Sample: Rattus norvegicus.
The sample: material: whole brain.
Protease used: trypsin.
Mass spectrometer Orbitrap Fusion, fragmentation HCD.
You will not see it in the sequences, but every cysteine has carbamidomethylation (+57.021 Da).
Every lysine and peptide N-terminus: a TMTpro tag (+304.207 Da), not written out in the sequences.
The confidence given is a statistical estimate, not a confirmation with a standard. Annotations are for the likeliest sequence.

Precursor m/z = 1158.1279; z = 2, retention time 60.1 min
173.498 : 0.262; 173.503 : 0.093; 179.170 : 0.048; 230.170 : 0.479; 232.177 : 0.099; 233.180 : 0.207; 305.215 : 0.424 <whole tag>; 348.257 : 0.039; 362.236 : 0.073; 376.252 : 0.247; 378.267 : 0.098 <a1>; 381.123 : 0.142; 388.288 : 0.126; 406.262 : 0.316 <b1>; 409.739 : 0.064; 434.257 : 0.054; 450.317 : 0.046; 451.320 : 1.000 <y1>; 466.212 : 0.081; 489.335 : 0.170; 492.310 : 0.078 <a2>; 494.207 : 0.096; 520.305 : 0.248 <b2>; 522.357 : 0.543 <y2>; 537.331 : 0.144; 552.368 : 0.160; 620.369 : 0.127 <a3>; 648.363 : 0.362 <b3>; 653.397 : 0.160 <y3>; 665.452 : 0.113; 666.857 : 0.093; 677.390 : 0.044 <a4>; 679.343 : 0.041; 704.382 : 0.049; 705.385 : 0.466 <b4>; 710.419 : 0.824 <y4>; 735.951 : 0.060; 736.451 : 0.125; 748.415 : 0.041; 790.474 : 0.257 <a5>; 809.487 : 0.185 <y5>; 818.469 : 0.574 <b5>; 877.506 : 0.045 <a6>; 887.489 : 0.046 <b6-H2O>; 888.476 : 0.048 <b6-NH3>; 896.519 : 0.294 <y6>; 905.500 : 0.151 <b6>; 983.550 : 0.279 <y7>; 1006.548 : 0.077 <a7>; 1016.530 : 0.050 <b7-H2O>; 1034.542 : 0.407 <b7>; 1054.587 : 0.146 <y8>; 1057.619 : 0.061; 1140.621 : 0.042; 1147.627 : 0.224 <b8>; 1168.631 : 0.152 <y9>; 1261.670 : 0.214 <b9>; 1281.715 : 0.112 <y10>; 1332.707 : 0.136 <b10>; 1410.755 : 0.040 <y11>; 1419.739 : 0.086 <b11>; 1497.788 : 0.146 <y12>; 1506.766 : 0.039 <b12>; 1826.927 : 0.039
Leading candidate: TNQGISELNASSVGMAK (firm)
Modified residues: only the fixed ones; Calculated monoisotopic mass: 2314.2448 Da; Bond coverage: 16 of 16; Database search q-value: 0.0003; Taxon: Rattus norvegicus; Residues whose order the peaks leave open: none